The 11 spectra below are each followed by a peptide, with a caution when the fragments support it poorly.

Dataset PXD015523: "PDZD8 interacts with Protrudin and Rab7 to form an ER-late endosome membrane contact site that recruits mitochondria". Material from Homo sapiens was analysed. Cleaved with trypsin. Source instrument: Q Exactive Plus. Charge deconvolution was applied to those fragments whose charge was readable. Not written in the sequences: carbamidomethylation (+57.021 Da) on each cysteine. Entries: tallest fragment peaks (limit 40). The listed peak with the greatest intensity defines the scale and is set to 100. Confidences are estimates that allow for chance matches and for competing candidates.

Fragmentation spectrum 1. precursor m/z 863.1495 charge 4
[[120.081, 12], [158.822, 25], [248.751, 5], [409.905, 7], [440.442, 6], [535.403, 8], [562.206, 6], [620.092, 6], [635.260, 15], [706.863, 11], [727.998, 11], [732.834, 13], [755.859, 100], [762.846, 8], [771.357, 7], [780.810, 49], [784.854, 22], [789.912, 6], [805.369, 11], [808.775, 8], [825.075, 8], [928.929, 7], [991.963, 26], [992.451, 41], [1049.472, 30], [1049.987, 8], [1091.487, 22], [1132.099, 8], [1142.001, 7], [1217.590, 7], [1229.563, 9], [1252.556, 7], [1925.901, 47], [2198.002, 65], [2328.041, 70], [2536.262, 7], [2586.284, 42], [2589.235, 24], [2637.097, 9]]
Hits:
1) RGSDELFSTCVTNGPFIMSSNSASAANGNDSKK | weak
Measured neutral mass: 3448.569 Da
Peak identities: y22+ 2198.002; y19+ 1925.901; y20++ 991.963; y16++ 784.854; immonium F 120.081; b7+ 805.369; b14++ 762.846; b11+ 1252.556; b21-H2O++ 1142.001

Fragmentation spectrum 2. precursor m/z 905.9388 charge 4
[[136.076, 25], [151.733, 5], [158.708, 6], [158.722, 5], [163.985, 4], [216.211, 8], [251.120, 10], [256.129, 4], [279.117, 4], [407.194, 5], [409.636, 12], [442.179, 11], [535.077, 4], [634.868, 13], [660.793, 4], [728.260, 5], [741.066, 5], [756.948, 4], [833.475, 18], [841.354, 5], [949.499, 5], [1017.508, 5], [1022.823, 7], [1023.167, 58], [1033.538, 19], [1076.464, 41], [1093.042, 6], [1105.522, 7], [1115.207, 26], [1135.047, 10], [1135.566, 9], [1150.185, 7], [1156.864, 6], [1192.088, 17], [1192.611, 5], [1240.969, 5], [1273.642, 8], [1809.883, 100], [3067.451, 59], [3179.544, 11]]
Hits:
1) MFYIPQRPYMSVGSLRDQVIYPDSVEDMQR | weak
Measured neutral mass: 3619.726 Da
Peak identities: y9+ 1076.464; immonium Y 136.076; b8+ 1033.538; y27+ 3179.544; b3+ 442.179; b19++ 1135.047; a2+ 251.120; y26+++ 1022.823; b2+ 279.117

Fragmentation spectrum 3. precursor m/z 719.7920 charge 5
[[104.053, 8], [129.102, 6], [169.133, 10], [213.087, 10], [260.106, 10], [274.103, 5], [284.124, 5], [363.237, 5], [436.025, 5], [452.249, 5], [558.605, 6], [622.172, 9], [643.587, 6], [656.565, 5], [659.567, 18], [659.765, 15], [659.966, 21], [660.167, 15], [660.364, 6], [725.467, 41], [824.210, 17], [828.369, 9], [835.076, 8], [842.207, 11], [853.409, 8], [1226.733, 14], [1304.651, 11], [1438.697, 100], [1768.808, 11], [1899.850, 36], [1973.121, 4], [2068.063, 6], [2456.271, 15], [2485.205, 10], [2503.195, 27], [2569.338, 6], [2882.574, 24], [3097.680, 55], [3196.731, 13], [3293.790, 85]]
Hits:
1) ETAPVSQPENKPESKPGPVGPELPPGHIPIQVIR | weak
Measured neutral mass: 3593.924 Da
Peak identities: y31+ 3293.790; y29+ 3097.680; y6+ 725.467; y27+ 2882.574; y31^5 iso2 659.966; y31^5 659.567; y31^5 iso1 659.765; y31^5 iso3 660.167; y11+ 1226.733; y30+ 3196.731; b2-H2O+ 213.087; b3-H2O+ 284.124; y6++ 363.237; y19+ 1973.121

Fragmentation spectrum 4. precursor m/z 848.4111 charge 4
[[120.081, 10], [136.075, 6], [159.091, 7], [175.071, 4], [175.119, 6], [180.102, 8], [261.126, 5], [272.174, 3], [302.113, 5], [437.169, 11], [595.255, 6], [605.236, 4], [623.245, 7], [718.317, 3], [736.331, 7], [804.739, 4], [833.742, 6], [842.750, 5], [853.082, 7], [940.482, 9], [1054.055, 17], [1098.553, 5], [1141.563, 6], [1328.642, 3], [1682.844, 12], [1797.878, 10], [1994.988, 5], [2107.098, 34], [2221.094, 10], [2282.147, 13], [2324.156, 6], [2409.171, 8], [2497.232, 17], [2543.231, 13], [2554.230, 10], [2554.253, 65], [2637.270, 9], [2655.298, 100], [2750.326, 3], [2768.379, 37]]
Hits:
1) SSFDWLTGSSTDPLVDHTSPSSDSLLFAHKR | strong
Molecular formula: C149H224N40O51; Precursor error: -0.3 ppm; Measured neutral mass: 3389.615 Da; Residues whose order the peaks leave open: F3-D4, S9-D12, P13-V15, H17-K30
Peak identities: y25+ 2655.298; y24+ 2554.253; y26+ 2768.379; y19+ 2107.098; y23+ 2497.232; y19++ 1054.055; y15+ 1682.844; b4+ 437.169; y16+ 1797.878; immonium F 120.081; y25-H2O+ 2637.270; immonium W 159.091; b5+ 623.245; b6+ 736.331; a5+ 595.255; y1+ 175.119; internal-DW 302.113; b5-H2O+ 605.236; b2+ 175.071; b6-H2O+ 718.317

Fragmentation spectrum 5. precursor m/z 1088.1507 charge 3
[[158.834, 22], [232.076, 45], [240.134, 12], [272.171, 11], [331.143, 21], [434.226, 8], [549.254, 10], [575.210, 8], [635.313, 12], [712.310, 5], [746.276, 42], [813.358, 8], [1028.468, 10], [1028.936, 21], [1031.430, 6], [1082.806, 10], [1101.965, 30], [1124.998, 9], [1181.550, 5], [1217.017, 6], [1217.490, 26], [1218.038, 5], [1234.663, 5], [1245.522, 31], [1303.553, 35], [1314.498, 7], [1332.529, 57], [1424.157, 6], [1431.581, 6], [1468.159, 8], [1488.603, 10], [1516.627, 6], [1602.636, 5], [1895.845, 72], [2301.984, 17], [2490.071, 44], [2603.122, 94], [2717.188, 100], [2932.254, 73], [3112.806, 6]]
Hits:
1) ACVSQLNGMVFCPHCGEDASEAQEVTIPR | strong
Molecular formula: C134H212N40O47S4; Precursor error: -0.3 ppm; Measured neutral mass: 3261.430 Da; Residues whose order the peaks leave open: A1-C2, S4-Q5, L6-N7, F11-C12, P13-I27, P28-R29
Peak identities: y24+ 2717.188; y26+ 2932.254; y17+ 1895.845; b2+ 232.076; y22+ 2490.071; y22++ 1245.522; y19++ 1101.965; b3+ 331.143; y20+ 2301.984; y2+ 272.171; b8-NH3+ 813.358; y21++ 1217.017

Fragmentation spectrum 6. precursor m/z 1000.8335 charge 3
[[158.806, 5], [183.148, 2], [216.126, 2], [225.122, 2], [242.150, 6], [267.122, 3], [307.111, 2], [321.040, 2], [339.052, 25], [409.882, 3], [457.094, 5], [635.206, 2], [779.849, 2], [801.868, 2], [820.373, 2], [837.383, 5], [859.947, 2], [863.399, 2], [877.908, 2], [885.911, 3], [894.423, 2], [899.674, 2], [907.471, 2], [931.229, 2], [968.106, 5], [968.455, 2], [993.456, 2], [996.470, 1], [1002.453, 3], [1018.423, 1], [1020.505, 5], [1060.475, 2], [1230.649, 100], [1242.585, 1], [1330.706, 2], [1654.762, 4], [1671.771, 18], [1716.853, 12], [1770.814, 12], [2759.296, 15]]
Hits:
1) IQCQSSEARPLESNAVPIDTTIIMNGR | weak
Measured neutral mass: 2999.479 Da
Peak identities: y11+ 1230.649; b15+ 1671.771; y25+ 2759.296; b16+ 1770.814; b2+ 242.150; y9+ 1020.505; b15-NH3+ 1654.762; b16++ 885.911; b9+ 1060.475; b2-NH3+ 225.122

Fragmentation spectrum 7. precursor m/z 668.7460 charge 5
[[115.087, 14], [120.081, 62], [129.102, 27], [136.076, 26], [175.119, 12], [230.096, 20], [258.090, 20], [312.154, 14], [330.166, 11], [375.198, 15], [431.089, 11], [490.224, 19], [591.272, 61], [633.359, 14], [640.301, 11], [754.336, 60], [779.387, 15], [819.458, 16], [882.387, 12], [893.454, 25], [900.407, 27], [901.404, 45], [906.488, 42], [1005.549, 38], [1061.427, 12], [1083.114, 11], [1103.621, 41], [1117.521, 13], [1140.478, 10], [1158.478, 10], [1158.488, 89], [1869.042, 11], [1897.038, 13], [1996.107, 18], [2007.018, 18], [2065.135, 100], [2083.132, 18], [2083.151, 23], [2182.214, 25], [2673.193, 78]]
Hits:
1) LKETAESVLKKPVVDCVVSVPCFYTDAER | strong
Molecular formula: C147H239N37O47S2; Precursor error: +1.4 ppm; Measured neutral mass: 3338.694 Da; Residues whose order the peaks leave open: L1-V17, A27-E28
Peak identities: b19-H2O+ 2065.135; y9+ 1158.488; immonium F 120.081; y5+ 591.272; y6+ 754.336; y7+ 901.404; immonium Y 136.076; b20+ 2182.214; b19+ 2083.151; internal-PC-CO 230.096; internal-PC 258.090; y4+ 490.224; b18+ 1996.107; y3+ 375.198; b17+ 1897.038; y1+ 175.119; y8+ 1061.427; a17+ 1869.042; y9-H2O+ 1140.478

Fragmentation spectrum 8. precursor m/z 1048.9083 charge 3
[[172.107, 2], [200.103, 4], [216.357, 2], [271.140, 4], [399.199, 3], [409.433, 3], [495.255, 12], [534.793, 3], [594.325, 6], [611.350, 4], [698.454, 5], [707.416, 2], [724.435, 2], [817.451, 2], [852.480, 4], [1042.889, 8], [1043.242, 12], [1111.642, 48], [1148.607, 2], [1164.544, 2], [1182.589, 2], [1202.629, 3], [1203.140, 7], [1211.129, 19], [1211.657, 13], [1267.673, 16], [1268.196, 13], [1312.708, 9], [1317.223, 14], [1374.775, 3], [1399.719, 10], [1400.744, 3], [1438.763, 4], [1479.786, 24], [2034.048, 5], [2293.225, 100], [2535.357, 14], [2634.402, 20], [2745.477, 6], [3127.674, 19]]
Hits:
1) QAAQLVLQPGRDGAGLGLSGGSPGASTPVLLTR | strong
Molecular formula: C135H230N42O44; Precursor error: -0.6 ppm; Measured neutral mass: 3143.703 Da; Residues whose order the peaks leave open: Q1-A2, P9-S19, G20-S22, P23-T27, P28-R33
Peak identities: y25+ 2293.225; y11+ 1111.642; y26++ 1211.129; y27++ 1267.673; y28++ 1317.223; p-NH3+++ 1043.242; b5-NH3+ 495.255; y14+ 1312.708; p-H2O+++ 1042.889; y26-NH3++ iso1 1203.140; b6-NH3+ 594.325; y6+ 698.454; b22+ 2034.048; b3+ 271.140; b8+ 852.480; b6+ 611.350; b2+ 200.103; y26-NH3++ 1202.629; b4+ 399.199; b7+ 724.435; b7-NH3+ 707.416; a2+ 172.107

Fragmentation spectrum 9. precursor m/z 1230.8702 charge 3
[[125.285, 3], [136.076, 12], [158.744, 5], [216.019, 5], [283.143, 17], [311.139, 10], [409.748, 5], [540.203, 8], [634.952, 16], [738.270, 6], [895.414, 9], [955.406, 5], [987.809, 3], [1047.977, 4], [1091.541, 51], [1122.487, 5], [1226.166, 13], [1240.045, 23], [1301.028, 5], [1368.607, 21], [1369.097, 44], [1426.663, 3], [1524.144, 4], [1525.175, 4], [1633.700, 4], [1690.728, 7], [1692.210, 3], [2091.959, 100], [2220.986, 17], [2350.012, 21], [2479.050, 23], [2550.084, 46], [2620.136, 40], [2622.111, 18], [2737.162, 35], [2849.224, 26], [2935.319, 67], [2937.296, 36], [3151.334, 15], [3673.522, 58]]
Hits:
1) YFDNSQSLDAAEEEPSERGTEEDPVFSVENSGR | strong
Molecular formula: C154H228N42O64; Precursor error: +0.3 ppm; Measured neutral mass: 3689.589 Da; Residues whose order the peaks leave open: Y1-F2, D3-N4, S5-S7, D9-A10, P15-D23, P24-V25, F26-R33
Peak identities: y19+ 2091.959; y10+ 1091.541; y23+ 2550.084; y25++ iso1 1369.097; y26+ 2849.224; y22+ 2479.050; y22++ 1240.045; y21+ 2350.012; y25++ 1368.607; y20+ 2220.986; a2+ 283.143; y29+ 3151.334; immonium Y 136.076; b2+ 311.139; y8+ 895.414; b4+ 540.203; y31++ 1690.728; b6-NH3+ 738.270; b8+ 955.406; y28-NH3++ 1524.144

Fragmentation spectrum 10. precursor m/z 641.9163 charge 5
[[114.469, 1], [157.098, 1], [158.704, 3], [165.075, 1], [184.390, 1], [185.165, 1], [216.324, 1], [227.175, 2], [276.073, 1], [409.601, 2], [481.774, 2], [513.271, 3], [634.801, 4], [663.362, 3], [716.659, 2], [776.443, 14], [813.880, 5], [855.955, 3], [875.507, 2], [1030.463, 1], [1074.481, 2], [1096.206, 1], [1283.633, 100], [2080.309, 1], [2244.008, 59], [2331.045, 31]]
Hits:
1) VTNELYTVM[Oxidation]KTYHM[Oxidation]YHAESISAESKLK | weak
Measured neutral mass: 3204.545 Da
Peak identities: b18+ 2244.008; b19+ 2331.045; y9++ 481.774; y8+ 875.507

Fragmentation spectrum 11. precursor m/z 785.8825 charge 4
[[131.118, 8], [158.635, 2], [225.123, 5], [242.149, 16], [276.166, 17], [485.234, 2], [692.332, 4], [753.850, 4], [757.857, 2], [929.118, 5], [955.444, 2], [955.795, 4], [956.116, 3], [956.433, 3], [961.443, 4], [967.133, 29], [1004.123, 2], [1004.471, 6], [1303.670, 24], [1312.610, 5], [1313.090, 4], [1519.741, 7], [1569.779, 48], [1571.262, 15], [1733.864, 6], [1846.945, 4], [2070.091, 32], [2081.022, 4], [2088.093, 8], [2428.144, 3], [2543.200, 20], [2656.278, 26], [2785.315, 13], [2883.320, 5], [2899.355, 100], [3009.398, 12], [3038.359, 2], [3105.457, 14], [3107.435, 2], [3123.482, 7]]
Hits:
1) LQNEIDQELEHNNSLVREEKETTDTR | weak
Measured neutral mass: 3139.501 Da
Peak identities: y24+ 2899.355; y24+++ 967.133; y22+ 2656.278; y21+ 2543.200; y2+ 276.166; b2+ 242.149; y23+ 2785.315; y25-H2O+ 3009.398; b2-NH3+ 225.123; y23+++ 929.118; b24+++ 955.795; y8-H2O+ 961.443; y20+ 2428.144; b4+ 485.234